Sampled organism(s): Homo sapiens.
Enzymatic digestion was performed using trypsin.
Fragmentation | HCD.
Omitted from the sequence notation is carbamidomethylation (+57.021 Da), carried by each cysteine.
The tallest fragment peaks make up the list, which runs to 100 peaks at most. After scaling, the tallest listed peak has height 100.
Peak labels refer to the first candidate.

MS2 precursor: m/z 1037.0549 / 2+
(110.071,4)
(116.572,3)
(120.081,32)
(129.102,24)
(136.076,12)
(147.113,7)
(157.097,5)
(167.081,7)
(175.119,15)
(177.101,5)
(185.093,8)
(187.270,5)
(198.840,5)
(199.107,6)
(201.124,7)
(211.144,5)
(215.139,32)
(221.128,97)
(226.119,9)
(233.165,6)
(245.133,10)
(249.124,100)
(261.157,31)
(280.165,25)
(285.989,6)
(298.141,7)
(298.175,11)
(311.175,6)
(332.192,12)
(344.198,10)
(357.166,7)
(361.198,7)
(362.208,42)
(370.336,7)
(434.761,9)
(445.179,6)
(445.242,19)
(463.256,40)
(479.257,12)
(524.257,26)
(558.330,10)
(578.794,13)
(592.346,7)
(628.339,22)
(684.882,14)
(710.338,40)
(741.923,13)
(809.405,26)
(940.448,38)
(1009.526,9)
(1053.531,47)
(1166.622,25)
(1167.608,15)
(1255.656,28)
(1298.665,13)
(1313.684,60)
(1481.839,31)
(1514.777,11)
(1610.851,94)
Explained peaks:
ion	m/z
F immonium	120.081
Y immonium	136.076
int(PS-CO)	157.097
int(PS-H2O)	167.081
y1	175.119
int(PS)	185.093
int(TP)	199.107
int(SI)	201.124
int(LT)	215.139
a2	221.128
int(FL-CO)	233.165
int(IM)	245.133
b2	249.124
int(FL)	261.157
int(PSI-H2O)	280.165
int(PSI)	298.175
b3-H2O	344.198
y2	361.198
b3	362.208
b4-H2O	445.242
b4	463.256
y3	524.257
int(PSIFI)	558.330
y4	710.338
y5	809.405
y6	940.448
y7	1053.531
y8	1166.622
y9	1313.684
y12	1610.851
Possible identities:
* TFLTPSIFIIMVWYWR - 99%
Calculated mass: 2072.0958 Da; Precursor error: -0.2 ppm; Intensity explained: 74%; Protein: Protein wntless homolog (WLS, Q5T9L3); Protein's organism: Homo sapiens; Precursor neutral mass: 2072.095 Da; Residues the ladder does not order: T1-F2, P5-I7